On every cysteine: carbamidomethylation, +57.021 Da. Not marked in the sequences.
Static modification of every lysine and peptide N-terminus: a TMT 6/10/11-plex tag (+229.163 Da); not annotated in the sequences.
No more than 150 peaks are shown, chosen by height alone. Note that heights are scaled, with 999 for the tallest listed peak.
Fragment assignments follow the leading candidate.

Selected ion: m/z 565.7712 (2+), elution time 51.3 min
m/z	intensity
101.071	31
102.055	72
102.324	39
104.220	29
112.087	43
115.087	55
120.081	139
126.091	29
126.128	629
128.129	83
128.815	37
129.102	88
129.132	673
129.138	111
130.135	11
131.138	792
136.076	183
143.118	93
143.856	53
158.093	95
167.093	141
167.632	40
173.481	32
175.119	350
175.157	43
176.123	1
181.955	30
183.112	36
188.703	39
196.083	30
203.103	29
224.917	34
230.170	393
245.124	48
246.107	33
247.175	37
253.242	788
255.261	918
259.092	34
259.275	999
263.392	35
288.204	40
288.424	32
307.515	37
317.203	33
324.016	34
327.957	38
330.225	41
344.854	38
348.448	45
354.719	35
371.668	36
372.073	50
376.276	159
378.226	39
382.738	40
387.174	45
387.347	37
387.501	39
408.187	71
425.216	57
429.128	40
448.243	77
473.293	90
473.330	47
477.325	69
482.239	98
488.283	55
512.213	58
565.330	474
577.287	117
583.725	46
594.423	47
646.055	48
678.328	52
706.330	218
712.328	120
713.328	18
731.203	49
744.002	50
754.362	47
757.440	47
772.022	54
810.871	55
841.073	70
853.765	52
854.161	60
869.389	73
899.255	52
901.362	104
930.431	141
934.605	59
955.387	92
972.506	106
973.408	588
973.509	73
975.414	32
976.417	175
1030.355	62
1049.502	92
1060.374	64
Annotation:
mz,ion
102.055,immonium E
112.087,immonium R-NH3
126.128,reporter ion
128.129,reporter ion
129.132,reporter ion
129.138,reporter ion
130.135,reporter ion
131.138,reporter ion
136.076,immonium Y
158.093,y1-NH3
175.119,y1
176.123,y1 isotope
230.170,whole tag
245.124,y2-NH3
317.203,b1
408.187,y3-NH3
425.216,y3
448.243,b2
577.287,b3
706.330,b4
869.389,b5
First choice: SMEEYSR
P(correct): 90%
Alternative assignments: none
Formula: C44[13C]4H76N11[15N]O17S
Theoretical neutral mass: 1129.5277 Da
Cleavages seen: 6 of 6
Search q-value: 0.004
Observed mass: 1129.528 Da

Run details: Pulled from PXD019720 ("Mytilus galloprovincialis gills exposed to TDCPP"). Sample species: Mytilus galloprovincialis. Experimental condition: run type: fraction series; material: gills; mixed conditions: control, solvent control (acetone) and TDCPP 10 µg/L at 7 and 28 days; extract: high pH reversed-phase peptide fraction; fraction: fraction 1. enzyme=trypsin. Measurements were performed with LTQ Orbitrap Elite as the instrument.